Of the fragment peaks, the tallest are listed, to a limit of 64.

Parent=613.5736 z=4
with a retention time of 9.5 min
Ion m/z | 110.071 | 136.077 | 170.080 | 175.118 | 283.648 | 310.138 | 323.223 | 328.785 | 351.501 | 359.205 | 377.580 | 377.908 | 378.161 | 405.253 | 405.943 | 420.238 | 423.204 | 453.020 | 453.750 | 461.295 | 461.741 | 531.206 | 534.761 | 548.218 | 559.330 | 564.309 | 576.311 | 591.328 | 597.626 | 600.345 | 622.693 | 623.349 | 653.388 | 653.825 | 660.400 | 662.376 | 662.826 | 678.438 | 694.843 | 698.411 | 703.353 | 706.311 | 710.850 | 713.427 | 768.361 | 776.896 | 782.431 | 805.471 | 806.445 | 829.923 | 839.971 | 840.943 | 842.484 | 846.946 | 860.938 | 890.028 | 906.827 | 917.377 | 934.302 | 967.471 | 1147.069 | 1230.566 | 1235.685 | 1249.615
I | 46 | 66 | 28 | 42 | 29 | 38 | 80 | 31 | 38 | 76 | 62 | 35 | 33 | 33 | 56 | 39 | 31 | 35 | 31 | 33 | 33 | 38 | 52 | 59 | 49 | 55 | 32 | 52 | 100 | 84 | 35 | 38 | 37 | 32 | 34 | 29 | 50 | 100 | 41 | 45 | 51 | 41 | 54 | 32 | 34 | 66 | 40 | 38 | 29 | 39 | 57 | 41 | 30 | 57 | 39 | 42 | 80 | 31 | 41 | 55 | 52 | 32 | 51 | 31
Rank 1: (tmtpro)-DAPDHQELNLDVSLQLPSR (99%)
Modified residues: a TMTpro tag on the N-terminus; Chemical formula: C99[13C]7H172N28[15N]2O36; Calculated mass: 2450.2726 Da; Mass error: -3.0 ppm; Matched intensity: 23%; Taxon: Homo sapiens; Measured neutral mass: 2450.265 Da; Residues whose order the peaks leave open: A2-D4, Q6-N9, L10-D11, V12-S13, Q15-L16, P17-S18
Assignments: 110.071 = imm(H), 175.118 = y1, 359.205 = y3, 420.238 = b1, 600.345 = y5, 653.825 = b9-18(2+), 662.826 = b9(2+), 703.353 = b4, 710.850 = b10-17(2+), 713.427 = y6, 768.361 = b11-17(2+), 776.896 = b11(2+), 806.445 = y14(2+), 860.938 = b13-18(2+)

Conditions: The origin of the sample is Homo sapiens. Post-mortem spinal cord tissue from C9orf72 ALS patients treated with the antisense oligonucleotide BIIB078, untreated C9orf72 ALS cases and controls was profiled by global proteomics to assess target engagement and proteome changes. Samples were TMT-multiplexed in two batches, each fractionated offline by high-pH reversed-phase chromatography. Sample details: run type: fraction series; material: spinal cord tissue; extract: high-pH reversed-phase peptide fraction; fraction: 62. The protease here was trypsin. Fragmentation by HCD; spectra measured on Orbitrap Astral.